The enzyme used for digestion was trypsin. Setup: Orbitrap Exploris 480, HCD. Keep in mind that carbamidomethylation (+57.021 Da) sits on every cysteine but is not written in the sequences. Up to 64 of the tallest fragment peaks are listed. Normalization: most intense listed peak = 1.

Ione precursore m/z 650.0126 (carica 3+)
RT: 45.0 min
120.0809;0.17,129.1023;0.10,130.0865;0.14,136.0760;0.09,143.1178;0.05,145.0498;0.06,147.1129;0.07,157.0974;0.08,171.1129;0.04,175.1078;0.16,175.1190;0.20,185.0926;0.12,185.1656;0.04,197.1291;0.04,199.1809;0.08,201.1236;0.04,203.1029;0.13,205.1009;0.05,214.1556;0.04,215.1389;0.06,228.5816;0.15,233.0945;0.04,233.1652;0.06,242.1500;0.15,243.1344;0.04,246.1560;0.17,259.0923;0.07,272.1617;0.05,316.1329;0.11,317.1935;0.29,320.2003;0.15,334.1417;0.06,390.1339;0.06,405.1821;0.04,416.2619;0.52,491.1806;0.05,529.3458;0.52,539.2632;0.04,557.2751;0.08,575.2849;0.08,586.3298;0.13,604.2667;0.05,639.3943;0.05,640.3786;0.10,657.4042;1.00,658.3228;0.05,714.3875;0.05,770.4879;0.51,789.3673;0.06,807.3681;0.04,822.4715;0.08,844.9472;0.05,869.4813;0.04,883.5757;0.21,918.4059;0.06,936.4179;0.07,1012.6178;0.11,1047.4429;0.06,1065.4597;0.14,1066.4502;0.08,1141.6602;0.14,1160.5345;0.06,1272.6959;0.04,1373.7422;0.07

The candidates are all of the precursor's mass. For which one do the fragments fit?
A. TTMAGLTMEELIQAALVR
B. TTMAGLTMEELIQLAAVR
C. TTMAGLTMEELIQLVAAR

Select C (TTMAGLTMEELIQLVAAR). Tally of matched b and y ions: 16 for A, 17 for B and 19 for C.

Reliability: confident, 99%
Ions assigned:
mz,ion
143.1178,int(GL-CO)
171.1129,int(GL)
175.1078,a2
175.1190,y1
185.0926,b2-H2O
197.1291,int(LT-H2O)
203.1029,b2
205.1009,int(TM-CO)
214.1556,int(IQ-CO)
215.1389,int(LT)
233.0945,int(TM)
242.1500,int(IQ)
243.1344,int(EL)
246.1560,y2
259.0923,int(EE)
272.1617,int(GLT)
316.1329,b3-H2O
317.1935,y3
334.1417,b3
390.1339,int(MEE)
405.1821,b4
416.2619,y4
491.1806,int(TMEE)
529.3458,y5
557.2751,b6-H2O
575.2849,b6
640.3786,y6-NH3
657.4042,y6
658.3228,b7-H2O
770.4879,y7
789.3673,b8-H2O
807.3681,b8
883.5757,y8
918.4059,b9-H2O
936.4179,b9
1012.6178,y9
1047.4429,b10-H2O
1065.4597,b10
1141.6602,y10
1160.5345,b11-H2O
1272.6959,y11
1373.7422,y12